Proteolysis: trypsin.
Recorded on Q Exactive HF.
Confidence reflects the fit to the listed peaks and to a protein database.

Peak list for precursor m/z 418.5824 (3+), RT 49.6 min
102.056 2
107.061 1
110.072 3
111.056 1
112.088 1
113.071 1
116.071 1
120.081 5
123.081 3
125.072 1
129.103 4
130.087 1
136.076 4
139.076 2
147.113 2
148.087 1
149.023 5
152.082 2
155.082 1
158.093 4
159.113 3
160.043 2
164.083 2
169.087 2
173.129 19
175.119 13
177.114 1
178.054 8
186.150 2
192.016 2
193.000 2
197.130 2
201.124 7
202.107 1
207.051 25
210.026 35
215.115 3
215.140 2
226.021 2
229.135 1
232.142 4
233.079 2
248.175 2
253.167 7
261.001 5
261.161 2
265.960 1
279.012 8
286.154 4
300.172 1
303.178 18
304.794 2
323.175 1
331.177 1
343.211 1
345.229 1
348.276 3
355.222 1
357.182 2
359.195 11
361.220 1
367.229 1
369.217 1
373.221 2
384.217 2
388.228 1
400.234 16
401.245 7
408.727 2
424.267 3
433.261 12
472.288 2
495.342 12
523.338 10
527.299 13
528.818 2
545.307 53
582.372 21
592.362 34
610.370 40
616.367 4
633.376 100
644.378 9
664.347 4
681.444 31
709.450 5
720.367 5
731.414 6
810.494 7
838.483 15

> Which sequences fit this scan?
{"LRPGVSVELAGR": 0.99}

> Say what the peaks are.
545.307 = y5, 610.370 = b6, 592.362 = b6-H2O, 582.372 = a6, 303.178 = y3, 838.483 = b8, 175.119 = y1, 527.299 = y5-H2O, 495.342 = a5, 523.338 = b5, 644.378 = y6, 253.167 = b2-NH3, 731.414 = y7, 286.154 = y3-NH3, 232.142 = y2, 158.093 = y1-NH3, 424.267 = b4, 215.115 = y2-NH3, 102.056 = Imm-E, 355.222 = b7++, 112.088 = Imm-R-NH3

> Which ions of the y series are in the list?
y1, y2, y3, y5, y6 and y7.

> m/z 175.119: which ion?
The peak at m/z 175.119 is the ion y1, which here means the last residue (R), charge 1+.

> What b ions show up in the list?
b4, b5, b6, b7 and b8.

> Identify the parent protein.
F-box domain-containing protein (CHLRE_12g515000v5, A0A2K3D3N6), residues 512 to 523.